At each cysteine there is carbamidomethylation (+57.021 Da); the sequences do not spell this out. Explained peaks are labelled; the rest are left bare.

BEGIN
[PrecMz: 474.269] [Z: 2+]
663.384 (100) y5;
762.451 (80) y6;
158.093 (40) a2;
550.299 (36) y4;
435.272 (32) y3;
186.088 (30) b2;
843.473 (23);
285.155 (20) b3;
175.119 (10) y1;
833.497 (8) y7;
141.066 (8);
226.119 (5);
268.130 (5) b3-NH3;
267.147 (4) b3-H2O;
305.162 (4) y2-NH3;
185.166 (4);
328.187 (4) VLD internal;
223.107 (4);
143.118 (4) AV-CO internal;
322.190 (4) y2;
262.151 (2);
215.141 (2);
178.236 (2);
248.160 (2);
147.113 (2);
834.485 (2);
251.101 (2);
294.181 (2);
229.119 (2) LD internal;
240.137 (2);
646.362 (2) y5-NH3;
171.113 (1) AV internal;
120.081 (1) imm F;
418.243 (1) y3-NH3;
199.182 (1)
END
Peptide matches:
1) NAVLDLFR	99%
Calculated monoisotopic mass: 946.5236 Da | Bonds covered: 7 of 7 | Observed mass: 946.523 Da | Order not fixed by the main ion series: none

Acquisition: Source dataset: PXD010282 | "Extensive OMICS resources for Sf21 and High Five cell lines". The study's record names Spodoptera frugiperda and Trichoplusia ni. Sample conditions: strain: High Five; material: cells; extract: tryptic peptides, high pH reversed-phase prefractionated; method: MaxQuant Andromeda peak list, HCD FTMS. Digestion enzyme: trypsin. Processing: isotope clusters collapsed and converted to charge 1; other peaks left as measured.